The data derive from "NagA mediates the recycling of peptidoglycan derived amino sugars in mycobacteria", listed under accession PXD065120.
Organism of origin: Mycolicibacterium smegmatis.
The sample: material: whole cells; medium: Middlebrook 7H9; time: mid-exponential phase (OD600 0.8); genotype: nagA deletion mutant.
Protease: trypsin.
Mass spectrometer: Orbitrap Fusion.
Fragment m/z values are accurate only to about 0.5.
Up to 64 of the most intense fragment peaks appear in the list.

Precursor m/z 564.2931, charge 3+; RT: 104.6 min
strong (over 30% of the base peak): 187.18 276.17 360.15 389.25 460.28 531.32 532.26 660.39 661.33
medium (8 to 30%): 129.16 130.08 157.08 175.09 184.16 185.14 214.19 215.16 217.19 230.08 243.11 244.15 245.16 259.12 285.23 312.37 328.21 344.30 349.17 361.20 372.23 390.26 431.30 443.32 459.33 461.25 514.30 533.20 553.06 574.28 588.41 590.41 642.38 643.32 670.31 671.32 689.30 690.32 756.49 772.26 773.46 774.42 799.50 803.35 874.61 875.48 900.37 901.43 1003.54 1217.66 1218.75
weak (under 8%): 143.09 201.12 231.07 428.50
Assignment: GATPFDVETLEAALTR (prob. 99%)
Mods: none
Molecular formula: C74H119N19O26
Calculated mass: 1689.8574 Da
Precursor mass error: +0.1 ppm
Backbone bonds with an ion: 12 of 15
Protein: Glycerate kinase (MSMEG_2528, A0QVC7)
Location: 213-228
Protein's organism: Mycolicibacterium smegmatis
Residues the ladder does not order: G1-A2, P4-F5, D6-V7
Peak identities: 175.09 = y1, 276.17 = y2, 389.25 = y3, 460.28 = y4, 531.32 = y5, 660.39 = y6, 773.46 = y7, 874.61 = y8, 1003.54 = y9, 1217.66 = y11, 129.16 = b2, 230.08 = b3, 157.08 = y1-H2O, 259.12 = y2-NH3, 372.23 = y3-NH3, 514.30 = y5-NH3, 642.38 = y6-H2O, 670.31 = b7-H2O, 900.37 = b9-H2O, 390.26 = y3 isotope, 461.25 = y4 isotope, 532.26 = y5 isotope, 661.33 = y6 isotope, 774.42 = y7 isotope, 901.43 = b9-H2O isotope